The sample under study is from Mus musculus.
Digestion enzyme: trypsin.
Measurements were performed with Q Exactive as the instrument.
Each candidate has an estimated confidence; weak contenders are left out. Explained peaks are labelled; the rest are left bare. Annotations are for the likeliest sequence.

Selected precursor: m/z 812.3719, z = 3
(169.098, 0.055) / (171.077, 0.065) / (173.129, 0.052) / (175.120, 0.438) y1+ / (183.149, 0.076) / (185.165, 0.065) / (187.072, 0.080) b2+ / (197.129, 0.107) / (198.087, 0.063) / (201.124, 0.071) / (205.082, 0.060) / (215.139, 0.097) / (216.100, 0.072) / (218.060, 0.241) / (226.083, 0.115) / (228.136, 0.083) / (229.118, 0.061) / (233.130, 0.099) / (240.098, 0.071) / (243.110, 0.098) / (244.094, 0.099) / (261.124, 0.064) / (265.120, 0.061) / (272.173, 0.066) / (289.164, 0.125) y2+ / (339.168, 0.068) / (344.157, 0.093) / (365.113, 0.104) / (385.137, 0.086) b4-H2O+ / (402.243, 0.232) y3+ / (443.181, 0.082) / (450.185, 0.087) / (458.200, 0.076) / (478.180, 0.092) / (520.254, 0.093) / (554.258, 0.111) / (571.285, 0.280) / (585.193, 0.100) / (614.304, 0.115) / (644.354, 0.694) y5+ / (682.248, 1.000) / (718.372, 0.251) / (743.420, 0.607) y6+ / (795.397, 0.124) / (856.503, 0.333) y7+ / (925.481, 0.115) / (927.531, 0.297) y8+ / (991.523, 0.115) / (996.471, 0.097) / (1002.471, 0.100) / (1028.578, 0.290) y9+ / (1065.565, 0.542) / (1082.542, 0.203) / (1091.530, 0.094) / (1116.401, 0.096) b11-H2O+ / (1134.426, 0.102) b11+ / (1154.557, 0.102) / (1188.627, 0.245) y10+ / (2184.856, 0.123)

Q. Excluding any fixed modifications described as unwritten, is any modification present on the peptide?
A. Yes, the following: carbamidomethylation on C13.

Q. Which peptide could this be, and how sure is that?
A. EGESSGSQEDQLC[Carbamidomethyl]TALVNQLNR
Estimated probability: 90%

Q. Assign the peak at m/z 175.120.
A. The peak at m/z 175.120 comes from y1+, that is, the last residue (R), charge 1+.

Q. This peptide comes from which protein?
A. E3 ubiquitin-protein ligase UBR4 (Ubr4, A2AN08), residues 3377 to 3398.

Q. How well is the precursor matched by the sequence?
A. The calculated m/z is 812.3750, so the error is -3.8 ppm.

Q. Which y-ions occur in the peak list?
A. y1, y2, y3, y5, y6, y7, y8, y9 and y10.